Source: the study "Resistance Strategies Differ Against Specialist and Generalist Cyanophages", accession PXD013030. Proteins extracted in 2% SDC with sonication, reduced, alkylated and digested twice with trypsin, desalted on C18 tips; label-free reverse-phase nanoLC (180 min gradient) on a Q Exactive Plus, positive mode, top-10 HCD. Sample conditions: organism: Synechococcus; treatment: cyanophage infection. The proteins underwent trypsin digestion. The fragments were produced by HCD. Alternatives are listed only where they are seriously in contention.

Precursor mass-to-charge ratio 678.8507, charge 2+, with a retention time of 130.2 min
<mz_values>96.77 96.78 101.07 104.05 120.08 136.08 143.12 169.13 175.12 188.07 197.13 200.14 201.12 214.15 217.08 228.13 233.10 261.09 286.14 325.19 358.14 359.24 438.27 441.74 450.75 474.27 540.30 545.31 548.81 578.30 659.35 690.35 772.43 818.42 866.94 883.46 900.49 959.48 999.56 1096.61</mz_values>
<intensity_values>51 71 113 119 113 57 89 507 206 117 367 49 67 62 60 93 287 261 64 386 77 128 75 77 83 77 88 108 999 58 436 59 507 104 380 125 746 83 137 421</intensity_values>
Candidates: {"MEPVQINADAIR": "very high, 99%"}
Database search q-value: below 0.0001
Neutral mass: 1355.687 Da
Residues whose order the peaks leave open: M1-E2, A10-I11
Assignments:
175.12  y1
359.24  y3
474.27  y4
545.31  y5
659.35  y6
772.43  y7
900.49  y8
450.75  y8(2+)
999.56  y9
1096.61  y10
548.81  y10(2+)
261.09  b2
358.14  b3
883.46  y8-17
441.74  y8-18(2+)
540.30  y10-17(2+)
233.10  a2
169.13  internal PV-28
197.13  internal PV
200.14  internal VQ-28
228.13  internal VQ
325.19  internal PVQ
438.27  internal PVQI
101.07  immonium Q
104.05  immonium M